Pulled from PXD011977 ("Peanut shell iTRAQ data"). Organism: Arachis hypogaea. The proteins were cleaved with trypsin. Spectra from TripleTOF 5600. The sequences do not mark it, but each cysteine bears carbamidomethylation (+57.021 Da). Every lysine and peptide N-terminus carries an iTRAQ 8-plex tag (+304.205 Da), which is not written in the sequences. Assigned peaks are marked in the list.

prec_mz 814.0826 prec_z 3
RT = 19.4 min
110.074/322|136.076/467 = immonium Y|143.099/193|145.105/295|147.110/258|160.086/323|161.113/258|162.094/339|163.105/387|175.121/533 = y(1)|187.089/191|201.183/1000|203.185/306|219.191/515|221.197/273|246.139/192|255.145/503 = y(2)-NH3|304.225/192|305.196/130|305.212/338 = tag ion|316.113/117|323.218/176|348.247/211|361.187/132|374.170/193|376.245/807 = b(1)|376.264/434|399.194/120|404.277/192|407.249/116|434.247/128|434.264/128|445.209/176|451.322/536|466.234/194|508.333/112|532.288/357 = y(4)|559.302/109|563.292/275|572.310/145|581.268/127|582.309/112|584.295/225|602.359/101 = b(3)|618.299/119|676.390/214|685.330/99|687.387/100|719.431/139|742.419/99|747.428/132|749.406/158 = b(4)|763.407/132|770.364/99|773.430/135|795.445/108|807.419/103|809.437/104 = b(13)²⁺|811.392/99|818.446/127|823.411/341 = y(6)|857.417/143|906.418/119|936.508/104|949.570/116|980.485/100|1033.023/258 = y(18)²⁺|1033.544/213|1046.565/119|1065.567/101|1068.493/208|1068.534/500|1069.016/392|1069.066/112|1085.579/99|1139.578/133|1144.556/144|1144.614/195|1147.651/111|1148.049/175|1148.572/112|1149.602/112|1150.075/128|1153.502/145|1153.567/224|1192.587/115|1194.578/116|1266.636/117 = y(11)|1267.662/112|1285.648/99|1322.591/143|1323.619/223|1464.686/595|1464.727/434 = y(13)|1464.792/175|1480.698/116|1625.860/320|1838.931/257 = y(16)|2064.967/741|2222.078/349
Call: APEFARPTIGGSEQYPYPR
Confidence in the match: 90%
Other possibilities: nothing close
Mods: only the fixed ones | Elemental formula: C104[13C]7H166N29[15N]O32 | Precursor mass error: -9.4 ppm | Cleavages seen: 8 of 18 | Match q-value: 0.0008